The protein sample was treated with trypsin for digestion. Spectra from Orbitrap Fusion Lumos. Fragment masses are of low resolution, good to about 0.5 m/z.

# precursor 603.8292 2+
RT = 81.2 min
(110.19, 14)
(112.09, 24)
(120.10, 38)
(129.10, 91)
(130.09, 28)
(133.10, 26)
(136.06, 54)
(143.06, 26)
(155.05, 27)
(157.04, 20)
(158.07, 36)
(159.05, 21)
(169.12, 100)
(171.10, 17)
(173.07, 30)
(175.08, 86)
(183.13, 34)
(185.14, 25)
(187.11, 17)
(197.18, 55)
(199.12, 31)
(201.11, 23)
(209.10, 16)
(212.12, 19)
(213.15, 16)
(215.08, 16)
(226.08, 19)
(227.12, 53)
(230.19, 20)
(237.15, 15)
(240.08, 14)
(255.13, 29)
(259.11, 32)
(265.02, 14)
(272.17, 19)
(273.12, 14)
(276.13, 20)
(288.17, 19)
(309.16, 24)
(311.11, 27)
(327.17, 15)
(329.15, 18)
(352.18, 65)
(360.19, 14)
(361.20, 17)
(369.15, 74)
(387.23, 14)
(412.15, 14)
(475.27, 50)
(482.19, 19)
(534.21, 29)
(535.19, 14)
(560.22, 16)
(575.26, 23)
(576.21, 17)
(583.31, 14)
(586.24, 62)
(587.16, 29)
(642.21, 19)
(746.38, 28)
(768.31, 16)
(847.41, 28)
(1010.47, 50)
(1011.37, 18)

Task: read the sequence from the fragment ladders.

Precursor m/z 603.8292 at 2+ works out to 1205.644 Da neutral mass.

y series, C-terminal residue first, counted from water plus a proton (19.018):
y1 175.08: +156.06 = R
y2 272.17: +97.09 = P
y3 369.15: +96.98 = P
y4 482.19: +113.04 = L/I
y5 583.31: +101.12 = T
y6 746.38: +163.07 = Y
y7 847.41: +101.03 = T
y8 1010.47: +163.06 = Y
Final y -> MH+: 196.18 = possibly P + V (order not shown)

b ions in order from the N-terminus, measured from a proton (1.007):
b2 197.18: +196.17 = possibly P + V (order not shown)
b3 360.19: +163.01 = Y

The steps fix (196.17 Da)YTYTLPPR, where a mass stands for residues that they leave open. Leu and Ile weigh the same, so both are written L.

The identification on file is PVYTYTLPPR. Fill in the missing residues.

PV accounts for the 196.17 gap (calc. 196.121).
The peptide's calculated mass is 1205.644 Da.

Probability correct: 99%
Assignments: immonium Y 136.06, y1-18 157.04, y1-17 158.07, a2 169.12, y1 175.08, b2 197.18, y2-17 255.13, y2 272.17, y3-17 352.18, b3 360.19, y3 369.15, y4 482.19, y5 583.31, y6 746.38, y7 847.41, y8 1010.47, y8 iso1 1011.37